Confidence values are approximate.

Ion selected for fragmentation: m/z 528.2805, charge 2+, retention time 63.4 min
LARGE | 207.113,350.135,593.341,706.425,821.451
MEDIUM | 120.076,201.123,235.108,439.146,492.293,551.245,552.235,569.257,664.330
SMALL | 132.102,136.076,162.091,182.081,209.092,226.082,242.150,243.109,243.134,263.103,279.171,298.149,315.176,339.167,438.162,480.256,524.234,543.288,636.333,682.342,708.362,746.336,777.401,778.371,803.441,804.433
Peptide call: SFDITGRFL (99%)
PTMs: none; Elemental formula: C49H74N12O14; Theoretical neutral mass: 1054.5447 Da; Error: +1.6 ppm; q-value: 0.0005; From protein: Transducin beta-like protein 2 (TBL2, Q9Y4P3); Location: 380-388; Observed mass: 1054.546 Da
Marked peaks:
ion	m/z
y1 +L	132.102
y2 +F	279.171
y4 +GR	492.293
y5 +T	593.341
y6 +I	706.425
y7 +D	821.451
b2 +SF	235.108
b3 +D	350.135
y7-H2O	803.441
y7-NH3	804.433
a2	207.113
int(FD)	263.103
int(TGR)	315.176

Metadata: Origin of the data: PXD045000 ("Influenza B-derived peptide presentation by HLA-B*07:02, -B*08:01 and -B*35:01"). Source species: Homo sapiens. Recorded for this sample: strain: C1R.B*35:01; material: B-lymphoblastoid cells; genotype: transfected with HLA-B*35:01; treatment: uninfected; extract: HLA class I peptides immunopurified with W6/32 antibody; fraction: pool 2. These peptides were analyzed without prior protease digestion. Measured on Q Exactive.